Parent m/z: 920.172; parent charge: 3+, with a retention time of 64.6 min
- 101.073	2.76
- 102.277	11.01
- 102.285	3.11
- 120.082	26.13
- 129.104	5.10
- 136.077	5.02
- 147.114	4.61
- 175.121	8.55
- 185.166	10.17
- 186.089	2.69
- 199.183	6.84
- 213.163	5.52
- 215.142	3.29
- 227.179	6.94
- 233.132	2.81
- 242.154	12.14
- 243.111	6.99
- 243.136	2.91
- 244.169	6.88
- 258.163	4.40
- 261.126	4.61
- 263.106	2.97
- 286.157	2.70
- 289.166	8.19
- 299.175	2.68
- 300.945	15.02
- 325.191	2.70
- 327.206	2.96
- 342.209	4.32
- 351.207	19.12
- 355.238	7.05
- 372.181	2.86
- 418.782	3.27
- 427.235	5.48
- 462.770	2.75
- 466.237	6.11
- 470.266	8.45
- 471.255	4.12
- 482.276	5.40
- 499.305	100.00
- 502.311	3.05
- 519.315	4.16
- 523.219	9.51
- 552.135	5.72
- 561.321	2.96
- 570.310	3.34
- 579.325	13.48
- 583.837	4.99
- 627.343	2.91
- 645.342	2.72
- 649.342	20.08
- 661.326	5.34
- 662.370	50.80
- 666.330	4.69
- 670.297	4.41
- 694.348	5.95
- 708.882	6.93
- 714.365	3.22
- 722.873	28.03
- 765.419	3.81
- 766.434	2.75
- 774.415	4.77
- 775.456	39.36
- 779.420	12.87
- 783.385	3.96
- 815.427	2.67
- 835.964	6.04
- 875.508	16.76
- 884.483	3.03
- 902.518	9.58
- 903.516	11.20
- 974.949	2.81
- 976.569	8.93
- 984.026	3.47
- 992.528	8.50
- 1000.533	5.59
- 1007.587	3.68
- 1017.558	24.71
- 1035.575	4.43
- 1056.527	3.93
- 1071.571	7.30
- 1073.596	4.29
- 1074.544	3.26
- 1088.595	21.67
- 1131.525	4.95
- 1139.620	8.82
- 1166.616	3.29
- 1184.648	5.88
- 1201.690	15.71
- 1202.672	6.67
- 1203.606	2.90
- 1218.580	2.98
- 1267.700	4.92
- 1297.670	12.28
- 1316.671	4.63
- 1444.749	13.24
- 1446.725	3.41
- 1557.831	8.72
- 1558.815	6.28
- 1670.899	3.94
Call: IQLSHPVPYFDFILANQLYPINR, very strong, 99%
Mods: none
Molecular formula: C132H196N32O33
Bond coverage: 16 of 22
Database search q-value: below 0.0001
Precursor neutral mass: 2757.494 Da
Assignments:
101.073  imm. Q
120.082  imm. F
136.077  imm. Y
175.121  y1
186.089  internal AN
199.183  internal IL-CO
227.179  internal IL
233.132  internal PY-CO
242.154  b2
243.111  internal NQ
261.126  internal PY
263.106  internal FD
289.166  y2
299.175  internal LAN
325.191  internal PIN
355.238  b3
427.235  internal LANQ
482.276  y4-NH3
499.305  y4
561.321  b5-H2O
579.325  b5
645.342  y5-NH3
649.342  b11^2+
662.370  y5
670.297  internal PYFDF
714.365  b12-NH3^2+
722.873  b12^2+
775.456  b7
779.420  b13^2+
783.385  internal PYFDFI
835.964  b14^2+
903.516  y7
984.026  b17-NH3^2+
992.528  b17^2+
1000.533  y8-NH3
1017.558  y8
1035.575  b9
1071.571  y9-NH3
1088.595  y9
1184.648  y10-NH3
1201.690  y10
1297.670  b11
1444.749  b12
1557.831  b13
1670.899  b14

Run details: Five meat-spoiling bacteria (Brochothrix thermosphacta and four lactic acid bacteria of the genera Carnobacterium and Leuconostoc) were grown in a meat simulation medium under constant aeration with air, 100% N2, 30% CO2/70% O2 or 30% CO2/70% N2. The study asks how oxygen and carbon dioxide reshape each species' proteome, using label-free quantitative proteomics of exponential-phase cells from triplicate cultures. Conditions of this sample: material: bacterial cells; medium: meat simulation medium; time: exponential growth phase. Protein digestion was performed with trypsin. Acquisition: HCD on Q Exactive HF-X.